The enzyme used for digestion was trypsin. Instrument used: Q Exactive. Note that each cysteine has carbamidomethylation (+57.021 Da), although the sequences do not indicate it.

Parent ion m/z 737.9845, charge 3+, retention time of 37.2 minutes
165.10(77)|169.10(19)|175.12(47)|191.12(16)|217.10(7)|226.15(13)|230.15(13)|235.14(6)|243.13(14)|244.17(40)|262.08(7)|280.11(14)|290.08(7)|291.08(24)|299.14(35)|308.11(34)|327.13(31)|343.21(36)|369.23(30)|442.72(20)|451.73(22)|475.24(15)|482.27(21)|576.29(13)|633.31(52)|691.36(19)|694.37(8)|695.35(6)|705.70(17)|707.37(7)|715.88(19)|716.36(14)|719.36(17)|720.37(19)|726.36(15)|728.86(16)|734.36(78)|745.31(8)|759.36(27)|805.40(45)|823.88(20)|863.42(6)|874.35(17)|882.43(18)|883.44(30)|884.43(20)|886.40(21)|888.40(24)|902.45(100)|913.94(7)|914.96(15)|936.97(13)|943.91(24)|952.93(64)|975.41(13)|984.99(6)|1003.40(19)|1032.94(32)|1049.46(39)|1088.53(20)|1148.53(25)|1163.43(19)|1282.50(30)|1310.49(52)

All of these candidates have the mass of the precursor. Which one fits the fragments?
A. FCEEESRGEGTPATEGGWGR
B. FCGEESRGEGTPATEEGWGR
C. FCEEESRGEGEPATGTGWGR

Choice C (FCEEESRGEGEPATGTGWGR). Matched fragment ions of the b and y series: 10 for A, 5 for B and 16 for C.

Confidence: high, 99%
Fragment annotation: 169.10 -> internal PA | 175.12 -> y1 | 262.08 -> internal CE-CO | 280.11 -> a2 | 290.08 -> internal CE | 308.11 -> b2 | 442.72 -> y9-H2O 2+ | 451.73 -> y9 2+ | 475.24 -> y4 | 576.29 -> y5 | 633.31 -> y6 | 734.36 -> y7 | 759.36 -> y15 2+ | 805.40 -> y8 | 823.88 -> y16 2+ | 884.43 -> y9-H2O | 888.40 -> y17 2+ | 902.45 -> y9 | 943.91 -> y18-H2O 2+ | 952.93 -> y18 2+ | 1032.94 -> y19 2+ | 1088.53 -> y11 | 1163.43 -> b10-H2O | 1282.50 -> a11 | 1310.49 -> b11